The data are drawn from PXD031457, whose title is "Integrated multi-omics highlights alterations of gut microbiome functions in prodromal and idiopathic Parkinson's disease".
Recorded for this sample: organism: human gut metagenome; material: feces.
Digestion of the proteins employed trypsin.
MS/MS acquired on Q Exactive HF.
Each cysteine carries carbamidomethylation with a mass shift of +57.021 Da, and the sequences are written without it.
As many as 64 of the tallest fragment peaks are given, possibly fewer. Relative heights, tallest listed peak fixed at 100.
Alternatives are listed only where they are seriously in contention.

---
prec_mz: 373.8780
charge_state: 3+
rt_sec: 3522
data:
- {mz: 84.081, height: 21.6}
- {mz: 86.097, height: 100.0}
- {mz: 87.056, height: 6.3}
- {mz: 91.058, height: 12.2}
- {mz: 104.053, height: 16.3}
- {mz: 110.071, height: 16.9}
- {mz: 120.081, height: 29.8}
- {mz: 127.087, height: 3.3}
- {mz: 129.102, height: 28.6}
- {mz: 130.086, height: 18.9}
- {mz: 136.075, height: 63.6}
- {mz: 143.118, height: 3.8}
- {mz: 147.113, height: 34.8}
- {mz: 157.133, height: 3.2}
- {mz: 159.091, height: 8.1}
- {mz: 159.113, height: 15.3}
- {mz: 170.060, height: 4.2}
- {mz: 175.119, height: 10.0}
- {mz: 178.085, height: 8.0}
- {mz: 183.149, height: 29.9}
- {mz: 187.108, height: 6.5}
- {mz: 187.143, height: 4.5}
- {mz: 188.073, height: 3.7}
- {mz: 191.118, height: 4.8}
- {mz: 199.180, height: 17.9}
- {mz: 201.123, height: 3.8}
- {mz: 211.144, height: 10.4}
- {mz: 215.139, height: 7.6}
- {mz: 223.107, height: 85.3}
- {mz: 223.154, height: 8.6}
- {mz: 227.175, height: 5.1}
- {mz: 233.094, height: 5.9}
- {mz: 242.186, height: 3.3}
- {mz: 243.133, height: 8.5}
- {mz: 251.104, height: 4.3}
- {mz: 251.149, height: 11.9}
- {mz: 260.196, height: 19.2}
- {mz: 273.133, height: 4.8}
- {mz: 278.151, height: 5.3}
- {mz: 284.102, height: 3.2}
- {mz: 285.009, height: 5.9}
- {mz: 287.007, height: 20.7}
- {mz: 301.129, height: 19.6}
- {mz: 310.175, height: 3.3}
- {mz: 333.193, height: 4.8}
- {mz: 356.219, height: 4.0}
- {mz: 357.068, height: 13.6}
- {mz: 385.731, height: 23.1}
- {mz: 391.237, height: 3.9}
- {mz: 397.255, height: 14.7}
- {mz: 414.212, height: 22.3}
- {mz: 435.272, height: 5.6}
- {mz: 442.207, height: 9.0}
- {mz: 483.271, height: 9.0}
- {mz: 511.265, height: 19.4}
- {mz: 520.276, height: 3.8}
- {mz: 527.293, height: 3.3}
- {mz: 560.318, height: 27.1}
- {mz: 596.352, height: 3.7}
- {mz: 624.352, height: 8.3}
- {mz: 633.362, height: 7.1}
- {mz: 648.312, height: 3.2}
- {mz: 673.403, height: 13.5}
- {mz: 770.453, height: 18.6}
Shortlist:
1. VSYPIYHIK (secure, 99%)
Mods: none
Molecular formula: C55H82N12O13
Monoisotopic mass: 1118.6124 Da
Explained intensity: 68%
Measured neutral mass: 1118.612 Da
What each peak is:
m/z 84.08: imm(K-NH3)
m/z 86.10: imm(L/I)
m/z 110.07: imm(H)
m/z 129.10: y1-H2O
m/z 130.09: y1-NH3
m/z 136.08: imm(Y)
m/z 147.11: y1
m/z 159.11: a2
m/z 183.15: int. PI-CO
m/z 187.11: b2
m/z 211.14: int. PI
m/z 223.11: int. SY-CO
m/z 223.15: int. HI-CO
m/z 242.19: y2-H2O
m/z 251.10: int. SY
m/z 251.15: int. HI
m/z 260.20: y2
m/z 273.13: int. YH-CO
m/z 301.13: int. YH
m/z 385.73: y6++
m/z 397.26: y3
m/z 414.21: int. IYH
m/z 511.27: int. PIYH
m/z 527.29: int. IYHI
m/z 624.35: int. PIYHI
m/z 673.40: y5
m/z 770.45: y6